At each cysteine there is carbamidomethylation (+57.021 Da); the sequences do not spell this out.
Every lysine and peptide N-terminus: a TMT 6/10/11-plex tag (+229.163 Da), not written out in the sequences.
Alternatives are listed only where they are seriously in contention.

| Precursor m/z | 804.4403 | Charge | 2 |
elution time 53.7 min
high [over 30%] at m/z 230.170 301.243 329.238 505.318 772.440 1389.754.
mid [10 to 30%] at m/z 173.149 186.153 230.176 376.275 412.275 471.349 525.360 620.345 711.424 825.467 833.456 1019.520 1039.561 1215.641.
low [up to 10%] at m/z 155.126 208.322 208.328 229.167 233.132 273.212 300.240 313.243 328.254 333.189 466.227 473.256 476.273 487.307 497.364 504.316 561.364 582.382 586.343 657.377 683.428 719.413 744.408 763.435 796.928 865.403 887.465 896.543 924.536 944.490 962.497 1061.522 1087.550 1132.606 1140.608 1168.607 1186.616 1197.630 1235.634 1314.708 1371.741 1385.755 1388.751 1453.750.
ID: VM(ox)IGENVDEK (very strong, 99%)
Mods: oxidation on M2; Intensity explained: 71%; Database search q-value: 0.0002; Taxon: Homo sapiens; Residues the ladder does not order: none
Peak labels:
230.17 tag ion
301.24 a(1)
772.44 precursor-CH4SO^2
505.32 y(2)
329.24 b(1)
376.28 y(1)
412.28 b(2)-CH4SO
1039.56 b(8)-CH4SO
1019.52 y(7)
1215.64 y(9)-CH4SO
620.35 y(3)
825.47 b(6)-CH4SO
525.36 b(3)-CH4SO
833.46 y(5)
711.42 b(5)-CH4SO
476.27 b(2)
719.41 y(4)
1132.61 y(8)
487.31 y(2)-H2O
582.38 b(4)-CH4SO
1168.61 b(9)-CH4SO
924.54 b(7)-CH4SO
944.49 y(6)-H2O
962.50 y(6)
561.36 a(3)

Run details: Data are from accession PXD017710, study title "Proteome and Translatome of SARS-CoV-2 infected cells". Taxonomy: Homo sapiens. Experimental condition: run type: fraction series; material: cells; fraction: 3. Proteins were digested with trypsin. Instrument used: Q Exactive HF. Fragmentation used: HCD.